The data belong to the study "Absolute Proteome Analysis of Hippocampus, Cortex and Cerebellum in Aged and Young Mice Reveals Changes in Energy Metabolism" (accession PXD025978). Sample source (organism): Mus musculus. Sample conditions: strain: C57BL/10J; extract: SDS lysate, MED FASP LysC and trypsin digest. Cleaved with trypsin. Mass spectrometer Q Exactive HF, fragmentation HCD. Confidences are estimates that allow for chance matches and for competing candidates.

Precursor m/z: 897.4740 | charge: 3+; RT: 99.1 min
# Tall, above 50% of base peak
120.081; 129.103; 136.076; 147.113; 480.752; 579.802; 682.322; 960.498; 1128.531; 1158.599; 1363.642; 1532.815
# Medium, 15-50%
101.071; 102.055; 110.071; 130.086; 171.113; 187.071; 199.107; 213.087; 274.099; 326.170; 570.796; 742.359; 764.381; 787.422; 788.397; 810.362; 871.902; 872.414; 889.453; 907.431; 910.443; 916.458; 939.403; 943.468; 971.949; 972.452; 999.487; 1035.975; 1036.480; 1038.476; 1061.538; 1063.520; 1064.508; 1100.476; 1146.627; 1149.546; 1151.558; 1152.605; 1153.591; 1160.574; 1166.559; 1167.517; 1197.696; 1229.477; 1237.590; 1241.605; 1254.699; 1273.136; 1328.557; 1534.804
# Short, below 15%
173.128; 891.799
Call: GESIPIRLFLAGYDPTPTMRDVNK
Est. probability: 90%
Error: +3.9 ppm; Cleavages seen: 9 of 23; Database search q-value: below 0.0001
Fragment ions: [(102.055, "imm. E"), (120.081, "imm. F"), (129.103, "y1-H2O"), (130.086, "y1-NH3"), (136.076, "imm. Y"), (147.113, "y1"), (187.071, "b2"), (274.099, "b3"), (480.752, "y8++"), (570.796, "y10-H2O++"), (579.802, "y10++"), (891.799, "precursor-NH3+++"), (943.468, "y8-NH3"), (960.498, "y8"), (1061.538, "y9"), (1152.605, "y20++"), (1158.599, "y10"), (1197.696, "b11"), (1254.699, "b12"), (1532.815, "b14")]